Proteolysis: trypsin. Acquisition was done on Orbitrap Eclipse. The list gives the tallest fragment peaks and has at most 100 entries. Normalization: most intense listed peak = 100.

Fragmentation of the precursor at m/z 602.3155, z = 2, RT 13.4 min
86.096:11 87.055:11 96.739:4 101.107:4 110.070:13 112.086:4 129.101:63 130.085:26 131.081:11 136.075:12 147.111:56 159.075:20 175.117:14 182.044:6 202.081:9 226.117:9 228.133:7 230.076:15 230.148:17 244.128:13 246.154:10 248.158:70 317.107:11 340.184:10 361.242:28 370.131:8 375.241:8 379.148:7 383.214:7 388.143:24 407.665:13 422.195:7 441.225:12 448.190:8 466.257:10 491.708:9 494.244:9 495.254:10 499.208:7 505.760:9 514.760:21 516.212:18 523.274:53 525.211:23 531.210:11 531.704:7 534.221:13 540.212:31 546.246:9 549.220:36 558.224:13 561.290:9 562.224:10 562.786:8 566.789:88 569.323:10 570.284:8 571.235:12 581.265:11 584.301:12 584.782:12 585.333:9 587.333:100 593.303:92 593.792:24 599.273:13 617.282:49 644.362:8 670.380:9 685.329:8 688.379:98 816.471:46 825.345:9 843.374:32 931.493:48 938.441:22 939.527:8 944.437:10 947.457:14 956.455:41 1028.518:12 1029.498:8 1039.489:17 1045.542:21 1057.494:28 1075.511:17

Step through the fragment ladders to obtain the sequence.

In neutral form, the 2+ precursor at m/z 602.3155 has a mass of 1202.616 Da.

The y series is read from the C-terminus and starts from water plus a proton (19.018):
y1 147.111: +128.093 = K
y2 248.158: +101.047 = T
y3 361.242: +113.084 = L/I
y5 587.333: +226.091 = a gap that fits E + P (order open)
y6 688.379: +101.046 = T
y7 816.471: +128.092 = K
y8 931.493: +115.022 = D
y9 1045.542: +114.049 = N
Step from the final y ion to the whole peptide (MH+): 158.08 = a gap that fits A + S, or G + T (order open)

b ladder from the N-terminus, baseline proton = 1.007:
b2 159.075: +158.068 = a gap that fits A + S, or G + T (order open)
b4 388.143: +229.068 = a gap that fits D + N (order open)
b6 617.282: +229.139 = a gap that fits K + T (order open)
b8 843.374: +226.092 = a gap that fits E + P (order open)
b9 956.455: +113.081 = L/I
b10 1057.494: +101.039 = T
Gap between the last b ion and the whole peptide (MH+, less water): 128.12 = K

So far the sequence reads (158.068 Da)NDKT(226.092 Da)LTK, with masses in place of the unread parts. L = Leu or Ile.

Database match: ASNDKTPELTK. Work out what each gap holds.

158.068 Da is AS, whose residues add up to 158.069.
226.092 Da is PE, whose residues add up to 226.095.
The whole peptide comes to 1202.614 Da, against 1202.616 measured.

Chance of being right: 99%
Marked peaks: y1+ at 147.111; y2+ at 248.158; y3+ at 361.242; y5+ at 587.333; y6+ at 688.379; y7+ at 816.471; y8+ at 931.493; y8++ at 466.257; y9+ at 1045.542; y9++ at 523.274; y10++ at 566.789; b2+ at 159.075; b4+ at 388.143; b6+ at 617.282; b8+ at 843.374; b8++ at 422.195; b9+ at 956.455; b10+ at 1057.494; y1-H2O+ at 129.101; y1-NH3+ at 130.085; y2-H2O+ at 230.148; y5-H2O+ at 569.323; y9-NH3+ at 1028.518; y9-NH3++ at 514.760; b4-H2O+ at 370.131; b5-NH3+ at 499.208; b6-H2O+ at 599.273; b9-H2O+ at 938.441; b10-H2O+ at 1039.489; a2+ at 131.081; precursor-H2O++ at 593.303; precursor-NH3++ at 593.792; int. SN at 202.081; int. ND at 230.076; int. DK at 244.128; int. SND at 317.107; int. PEL at 340.184; immonium L/I at 86.096; immonium N at 87.055; immonium K at 101.107